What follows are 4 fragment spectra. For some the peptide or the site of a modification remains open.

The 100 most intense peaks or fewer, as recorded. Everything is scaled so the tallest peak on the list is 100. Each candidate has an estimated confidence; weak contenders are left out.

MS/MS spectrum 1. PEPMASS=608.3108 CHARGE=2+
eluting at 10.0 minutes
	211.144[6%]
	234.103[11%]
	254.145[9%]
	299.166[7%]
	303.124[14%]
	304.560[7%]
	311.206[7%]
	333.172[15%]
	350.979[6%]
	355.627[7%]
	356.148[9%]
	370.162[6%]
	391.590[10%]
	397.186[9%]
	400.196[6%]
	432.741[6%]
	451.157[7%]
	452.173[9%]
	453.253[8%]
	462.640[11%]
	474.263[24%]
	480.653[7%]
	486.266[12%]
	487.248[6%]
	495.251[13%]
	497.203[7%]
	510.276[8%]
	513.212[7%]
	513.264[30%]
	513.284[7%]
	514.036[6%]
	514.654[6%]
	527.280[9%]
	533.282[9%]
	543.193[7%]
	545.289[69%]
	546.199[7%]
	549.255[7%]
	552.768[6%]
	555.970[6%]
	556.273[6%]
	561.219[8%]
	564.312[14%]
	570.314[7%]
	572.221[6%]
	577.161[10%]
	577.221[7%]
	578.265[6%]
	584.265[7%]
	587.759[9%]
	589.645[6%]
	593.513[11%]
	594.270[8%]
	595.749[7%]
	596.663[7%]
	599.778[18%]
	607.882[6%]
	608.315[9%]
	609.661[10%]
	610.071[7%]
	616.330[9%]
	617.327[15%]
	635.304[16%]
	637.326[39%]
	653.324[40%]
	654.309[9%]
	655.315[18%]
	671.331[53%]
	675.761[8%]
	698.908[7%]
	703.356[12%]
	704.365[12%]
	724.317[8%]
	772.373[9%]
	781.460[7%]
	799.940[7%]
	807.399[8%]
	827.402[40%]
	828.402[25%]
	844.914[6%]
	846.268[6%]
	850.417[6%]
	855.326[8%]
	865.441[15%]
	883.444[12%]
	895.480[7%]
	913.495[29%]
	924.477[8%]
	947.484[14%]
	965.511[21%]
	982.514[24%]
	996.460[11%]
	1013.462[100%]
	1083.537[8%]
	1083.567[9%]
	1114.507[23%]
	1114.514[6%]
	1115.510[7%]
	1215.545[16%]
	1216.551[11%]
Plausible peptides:
1) SNTPISAP(+15.99)VVTN	75%
Marked peaks: 234.103 y2, 303.124 b3, 333.172 y3, 495.251 b5-H2O, 513.264 b5, 527.280 y5-H2O, 545.289 y5, 616.330 y6, 653.324 b7-H2O, 654.309 b7-NH3, 671.331 b7, 703.356 y7, 865.441 b9-H2O, 883.444 b9, 895.480 y9-H2O, 913.495 y9, 982.514 b10, 1083.567 b11

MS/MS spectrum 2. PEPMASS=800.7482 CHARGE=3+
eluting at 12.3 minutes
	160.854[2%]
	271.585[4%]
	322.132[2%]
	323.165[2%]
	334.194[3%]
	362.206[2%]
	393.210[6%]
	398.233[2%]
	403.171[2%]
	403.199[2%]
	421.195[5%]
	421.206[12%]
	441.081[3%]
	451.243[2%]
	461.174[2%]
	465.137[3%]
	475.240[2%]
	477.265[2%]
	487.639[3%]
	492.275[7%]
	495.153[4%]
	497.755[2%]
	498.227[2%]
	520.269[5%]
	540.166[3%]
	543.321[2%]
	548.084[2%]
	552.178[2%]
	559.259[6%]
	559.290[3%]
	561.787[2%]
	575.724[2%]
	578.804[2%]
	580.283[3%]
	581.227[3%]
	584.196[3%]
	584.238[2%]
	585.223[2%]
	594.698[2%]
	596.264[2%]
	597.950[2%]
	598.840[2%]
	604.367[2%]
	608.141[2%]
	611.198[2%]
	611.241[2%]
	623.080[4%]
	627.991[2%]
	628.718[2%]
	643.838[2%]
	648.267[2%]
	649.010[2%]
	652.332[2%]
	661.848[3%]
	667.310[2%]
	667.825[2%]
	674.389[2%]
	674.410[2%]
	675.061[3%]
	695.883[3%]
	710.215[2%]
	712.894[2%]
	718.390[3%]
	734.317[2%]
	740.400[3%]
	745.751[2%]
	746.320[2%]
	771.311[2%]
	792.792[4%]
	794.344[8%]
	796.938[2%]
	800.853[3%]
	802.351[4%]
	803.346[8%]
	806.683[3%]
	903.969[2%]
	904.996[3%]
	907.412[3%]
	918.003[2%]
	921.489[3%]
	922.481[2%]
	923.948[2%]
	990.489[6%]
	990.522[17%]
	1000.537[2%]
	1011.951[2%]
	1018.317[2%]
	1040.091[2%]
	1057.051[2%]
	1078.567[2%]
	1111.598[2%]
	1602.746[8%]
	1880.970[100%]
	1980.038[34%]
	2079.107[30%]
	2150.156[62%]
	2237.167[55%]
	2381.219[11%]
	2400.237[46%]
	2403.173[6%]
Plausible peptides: no confident match

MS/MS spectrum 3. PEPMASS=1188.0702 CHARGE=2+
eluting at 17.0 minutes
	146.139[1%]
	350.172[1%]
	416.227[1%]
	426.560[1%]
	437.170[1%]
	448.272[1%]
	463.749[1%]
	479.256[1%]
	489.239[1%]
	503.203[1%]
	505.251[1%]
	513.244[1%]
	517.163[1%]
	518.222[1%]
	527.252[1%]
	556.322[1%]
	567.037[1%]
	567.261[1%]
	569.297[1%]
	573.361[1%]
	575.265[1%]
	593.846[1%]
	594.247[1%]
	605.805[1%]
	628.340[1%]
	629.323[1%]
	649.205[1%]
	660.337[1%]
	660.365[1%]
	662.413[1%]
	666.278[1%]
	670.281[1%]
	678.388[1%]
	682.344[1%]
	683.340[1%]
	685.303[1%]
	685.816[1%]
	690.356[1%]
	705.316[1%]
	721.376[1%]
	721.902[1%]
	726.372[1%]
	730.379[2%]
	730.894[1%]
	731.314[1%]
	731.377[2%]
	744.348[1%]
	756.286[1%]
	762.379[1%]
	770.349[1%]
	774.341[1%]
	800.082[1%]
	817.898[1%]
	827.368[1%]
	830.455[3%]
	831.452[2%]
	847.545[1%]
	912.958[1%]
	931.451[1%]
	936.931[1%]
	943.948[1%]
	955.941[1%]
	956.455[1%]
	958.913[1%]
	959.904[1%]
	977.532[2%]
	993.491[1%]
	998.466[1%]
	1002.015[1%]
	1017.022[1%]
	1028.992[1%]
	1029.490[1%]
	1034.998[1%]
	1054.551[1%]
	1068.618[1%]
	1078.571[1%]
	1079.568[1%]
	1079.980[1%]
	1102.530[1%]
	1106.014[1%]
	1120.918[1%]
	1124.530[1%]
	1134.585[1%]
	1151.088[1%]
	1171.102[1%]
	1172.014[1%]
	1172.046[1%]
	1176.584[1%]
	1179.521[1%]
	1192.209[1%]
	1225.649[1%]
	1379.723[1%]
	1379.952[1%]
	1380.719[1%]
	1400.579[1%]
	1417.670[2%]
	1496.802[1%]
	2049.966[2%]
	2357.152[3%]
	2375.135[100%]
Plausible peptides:
1) FGDGLSQSAEGTFTFPADVTTVK	60%
Marked peaks: 448.272 y4, 705.316 b7, 774.341 b8-H2O, 830.455 y8, 831.452 y8 iso1, 977.532 y9, 1078.571 y10, 1079.568 y10 iso1, 1106.014 y22-NH3^2, 1225.649 y11, 2375.135 precursor

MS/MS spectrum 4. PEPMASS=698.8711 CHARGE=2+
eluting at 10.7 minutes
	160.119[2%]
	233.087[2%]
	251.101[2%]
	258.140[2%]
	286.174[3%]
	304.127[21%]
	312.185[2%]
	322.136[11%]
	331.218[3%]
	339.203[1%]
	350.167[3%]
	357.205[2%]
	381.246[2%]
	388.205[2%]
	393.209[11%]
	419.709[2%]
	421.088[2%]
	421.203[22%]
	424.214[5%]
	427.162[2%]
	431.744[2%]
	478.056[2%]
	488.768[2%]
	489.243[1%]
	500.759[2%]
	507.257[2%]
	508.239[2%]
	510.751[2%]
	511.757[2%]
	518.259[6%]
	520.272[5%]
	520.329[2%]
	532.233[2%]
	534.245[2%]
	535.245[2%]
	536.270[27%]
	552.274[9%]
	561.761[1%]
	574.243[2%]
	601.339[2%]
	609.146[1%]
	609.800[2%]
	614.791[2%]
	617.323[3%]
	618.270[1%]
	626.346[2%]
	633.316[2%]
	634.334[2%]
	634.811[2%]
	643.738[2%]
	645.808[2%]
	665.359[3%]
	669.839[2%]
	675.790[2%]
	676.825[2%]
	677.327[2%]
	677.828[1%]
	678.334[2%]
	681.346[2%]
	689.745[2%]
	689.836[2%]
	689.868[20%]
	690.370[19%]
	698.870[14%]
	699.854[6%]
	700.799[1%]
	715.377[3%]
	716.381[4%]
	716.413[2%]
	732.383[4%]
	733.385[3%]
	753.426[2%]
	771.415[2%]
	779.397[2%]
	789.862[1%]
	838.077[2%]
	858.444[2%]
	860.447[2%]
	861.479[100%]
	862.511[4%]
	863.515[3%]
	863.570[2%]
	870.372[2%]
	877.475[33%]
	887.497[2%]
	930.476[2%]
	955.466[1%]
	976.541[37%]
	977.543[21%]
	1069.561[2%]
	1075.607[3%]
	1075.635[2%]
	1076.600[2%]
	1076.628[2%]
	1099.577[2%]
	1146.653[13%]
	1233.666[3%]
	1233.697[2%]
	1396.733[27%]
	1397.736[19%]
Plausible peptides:
1) YSAVVP(+15.99)VIQYNK	55%
Marked peaks: 233.087 b2-H2O, 251.101 b2, 304.127 b3-H2O, 322.136 b3, 393.209 a4, 421.203 b4, 424.214 y3, 488.768 y8^2, 520.272 b5, 535.245 y4-NH3, 552.274 y4, 617.323 int(P(+15.99)VIQY), 633.316 b6, 665.359 y5, 689.868 precursor-H2O^2, 690.370 precursor-H2O^2 iso1, 698.870 precursor^2, 732.383 b7, 733.385 b7 iso1, 860.447 y7-NH3, 877.475 y7, 976.541 y8, 977.543 y8 iso1, 1075.607 y9, 1146.653 y10, 1233.697 y11, 1396.733 precursor, 1397.736 precursor iso1

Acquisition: Proteolysis was carried out with trypsin. Instrument: timsTOF Pro, CID.